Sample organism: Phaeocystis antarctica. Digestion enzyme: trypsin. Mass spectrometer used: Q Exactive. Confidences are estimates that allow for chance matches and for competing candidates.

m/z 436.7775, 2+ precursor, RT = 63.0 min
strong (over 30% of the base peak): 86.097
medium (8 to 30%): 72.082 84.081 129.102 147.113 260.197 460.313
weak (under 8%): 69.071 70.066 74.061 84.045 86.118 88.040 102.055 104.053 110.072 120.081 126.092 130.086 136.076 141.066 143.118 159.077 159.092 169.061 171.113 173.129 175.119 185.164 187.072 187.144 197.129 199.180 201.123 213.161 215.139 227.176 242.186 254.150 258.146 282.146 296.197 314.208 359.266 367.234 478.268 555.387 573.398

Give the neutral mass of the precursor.
The m/z less the proton mass (1.00728), all multiplied by 2, is 871.540 Da.

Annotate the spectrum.
147.113 -> y1 +K; 260.197 -> y2 +L; 359.266 -> y3 +V; 460.313 -> y4 +T; 573.398 -> y5 +L; 187.072 -> b2 +AD; 129.102 -> y1-H2O; 130.086 -> y1-NH3; 242.186 -> y2-H2O; 555.387 -> y5-H2O; 169.061 -> b2-H2O; 282.146 -> b3-H2O; 159.077 -> a2; 173.129 -> internal TV-CO; 185.164 -> internal VL-CO; 187.144 -> internal LT-CO; 197.129 -> internal LT-H2O; 199.180 -> internal LL-CO; 201.123 -> internal TV; 213.161 -> internal VL; 215.139 -> internal LT; 227.176 -> internal LL; 296.197 -> internal LTV-H2O; 314.208 -> internal LTV; 72.082 -> imm V; 74.061 -> imm T; 84.081 -> imm K-NH3; 86.097 -> imm L/I; 88.040 -> imm D

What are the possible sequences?
ADLLTVLK (prob. 0.99)

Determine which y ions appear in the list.
y1, y2, y3, y4 and y5.

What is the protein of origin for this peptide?
Uncharacterized protein (PANT1444_LOCUS1808, A0A7S0E0H7), residues 839 to 846 (shared; other genes: 1).